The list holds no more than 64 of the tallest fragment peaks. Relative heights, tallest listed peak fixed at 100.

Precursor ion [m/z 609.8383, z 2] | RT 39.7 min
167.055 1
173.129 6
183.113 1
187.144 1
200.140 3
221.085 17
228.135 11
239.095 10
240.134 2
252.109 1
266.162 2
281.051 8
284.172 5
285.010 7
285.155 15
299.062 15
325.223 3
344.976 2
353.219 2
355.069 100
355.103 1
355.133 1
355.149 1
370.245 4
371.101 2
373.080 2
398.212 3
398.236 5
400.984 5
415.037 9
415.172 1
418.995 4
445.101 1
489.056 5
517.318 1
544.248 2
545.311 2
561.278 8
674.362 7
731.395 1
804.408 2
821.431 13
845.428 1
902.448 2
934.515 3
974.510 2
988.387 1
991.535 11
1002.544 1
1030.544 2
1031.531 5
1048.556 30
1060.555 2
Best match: [+57.0215]-IGGLFIYNHK, 0.90
Modifications: carbamidomethylation on the N-terminus
Error: +5.2 ppm
Bonds covered: 8 of 9
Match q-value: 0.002
From protein: AP-2 complex subunit mu (Ap2m1, P84092)
Measured neutral mass: 1217.662 Da
Order taken from the database: H9-K10
Peak identities:
1048.56 → y9
285.16 → b3
821.43 → y6
991.54 → y8
228.14 → b2
561.28 → y4
674.36 → y5
284.17 → y2
1031.53 → y9-NH3
398.24 → b4
370.25 → a4
200.14 → a2
398.21 → y3
934.52 → y7
545.31 → b5
804.41 → y6-NH3
974.51 → y8-NH3
266.16 → y2-H2O
544.25 → y4-NH3
415.17 → int(YNH)

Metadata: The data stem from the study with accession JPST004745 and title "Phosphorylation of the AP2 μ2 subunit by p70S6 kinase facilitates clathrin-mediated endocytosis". Sample species: Rattus rattus. The sample: treatment: vehicle (DMSO). Digestion of the proteins employed trypsin. Spectra were acquired by HCD fragmentation; the instrument was LTQ Orbitrap Elite.